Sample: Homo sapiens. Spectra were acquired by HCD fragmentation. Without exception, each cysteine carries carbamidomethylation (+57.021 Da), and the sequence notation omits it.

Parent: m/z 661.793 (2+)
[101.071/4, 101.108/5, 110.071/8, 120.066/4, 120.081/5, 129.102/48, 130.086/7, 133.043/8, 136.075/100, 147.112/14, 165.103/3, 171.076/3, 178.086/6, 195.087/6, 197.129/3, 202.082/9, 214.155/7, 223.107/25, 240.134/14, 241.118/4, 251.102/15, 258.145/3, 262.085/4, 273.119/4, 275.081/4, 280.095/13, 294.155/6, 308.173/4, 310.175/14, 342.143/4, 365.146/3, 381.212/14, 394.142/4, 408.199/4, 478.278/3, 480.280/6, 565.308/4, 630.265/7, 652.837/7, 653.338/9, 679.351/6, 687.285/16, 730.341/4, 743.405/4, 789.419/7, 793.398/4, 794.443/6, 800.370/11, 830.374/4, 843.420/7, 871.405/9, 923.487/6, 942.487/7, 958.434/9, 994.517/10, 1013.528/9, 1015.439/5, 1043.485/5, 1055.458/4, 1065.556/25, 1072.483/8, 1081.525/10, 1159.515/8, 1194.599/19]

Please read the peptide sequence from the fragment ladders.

Precursor m/z 661.793, charge 2+, neutral mass 1321.571 Da.

y ladder from the C-terminus, baseline water + proton = 19.018:
y1 120.066: +101.048 = T
y2 280.095: +160.029 = C(+57.02)
y3 394.142: +114.047 = N
y5 630.265: +236.123 = possibly H + V (order not shown)
y6 687.285: +57.020 = G
y7 800.370: +113.085 = L/I
y8 871.405: +71.035 = A
y9 958.434: +87.029 = S
y10 1072.483: +114.049 = N
y11 1159.515: +87.032 = S
Step from the last y ion to MH+: 163.06 = Y

b ladder, read from the N-terminal end, beginning with a proton (1.007):
b2 251.102: +250.095 = possibly S + Y (order not shown)
b3 365.146: +114.044 = N
b? 830.374: +465.228 = a gap, left open
b? 1043.485: +213.111 = possibly G + R, or N + V (order not shown)
Last b ion to whole peptide (MH+, less water): 261.08 = possibly C(+57.02) + T, or M(+15.99) + N (order not shown)

Between the cleavages of b 830.374 and y 630.265, by the precursor mass: 137.05 = H
Between the cleavages of b 830.374 and y 394.142, by the precursor mass: 99.07 = V

Matched peptide: YSNSALGHVNCT. Calculated mass: 1321.572 Da. The masses do not tell L from I, so that choice is not read from the ladders.

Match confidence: 0.99
Labelled peaks: 120.066 y1 +T; 280.095 y2 +C; 394.142 y3 +N; 630.265 y5 +HV; 687.285 y6 +G; 800.370 y7 +L; 871.405 y8 +A; 958.434 y9 +S; 1072.483 y10 +N; 1159.515 y11 +S; 251.102 b2 +YS; 365.146 b3 +N; 830.374 b8; 1043.485 b10 +VN; 262.085 y2-H2O; 1055.458 y10-NH3; 223.107 a2; 195.087 internal GH; 202.082 internal SN; 273.119 internal NSA; 275.081 internal NC; 294.155 internal GHV; 308.173 internal LGH; 408.199 internal GHVN; 110.071 immonium H; 133.043 immonium C(cam); 136.075 immonium Y